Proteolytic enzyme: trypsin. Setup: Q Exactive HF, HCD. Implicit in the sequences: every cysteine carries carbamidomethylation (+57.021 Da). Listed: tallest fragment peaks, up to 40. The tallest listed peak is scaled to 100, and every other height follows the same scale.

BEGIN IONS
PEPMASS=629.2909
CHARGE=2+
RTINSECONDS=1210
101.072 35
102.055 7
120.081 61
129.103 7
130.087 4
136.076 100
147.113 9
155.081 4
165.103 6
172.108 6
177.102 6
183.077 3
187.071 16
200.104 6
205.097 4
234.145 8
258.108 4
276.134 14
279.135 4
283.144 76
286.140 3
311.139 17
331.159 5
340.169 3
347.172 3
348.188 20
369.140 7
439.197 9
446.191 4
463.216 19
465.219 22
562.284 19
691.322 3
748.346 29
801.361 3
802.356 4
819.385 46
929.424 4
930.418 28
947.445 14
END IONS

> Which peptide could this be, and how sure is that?
YFQAGEVDNSK - 99%

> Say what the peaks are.
Imm-Q = 101.072 | Imm-E = 102.055 | Imm-F = 120.081 | y1-H2O+ = 129.103 | y1-NH3+ = 130.087 | Imm-Y = 136.076 | y1+ = 147.113 | internal QA-CO = 172.108 | internal GE = 187.071 | internal QA = 200.104 | y2+ = 234.145 | internal AGE = 258.108 | internal FQ = 276.134 | a2+ = 283.144 | internal GEV = 286.140 | b2+ = 311.139 | y3-NH3+ = 331.159 | internal FQA = 347.172 | y3+ = 348.188 | b3+ = 439.197 | y4-NH3+ = 446.191 | y4+ = 463.216 | y9-H2O++ = 465.219 | y5+ = 562.284 | y6+ = 691.322 | y7+ = 748.346 | y8-NH3+ = 802.356 | y8+ = 819.385 | y9-NH3+ = 930.418 | y9+ = 947.445

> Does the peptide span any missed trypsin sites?
No site was missed.

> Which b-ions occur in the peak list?
b2 and b3.

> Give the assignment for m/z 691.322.
m/z 691.322 is assigned as y6+, that is, the last 6 residues (EVDNSK), charge 1+.

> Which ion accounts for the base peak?
m/z 136.076 is assigned as Imm-Y, that is, the immonium ion of tyrosine.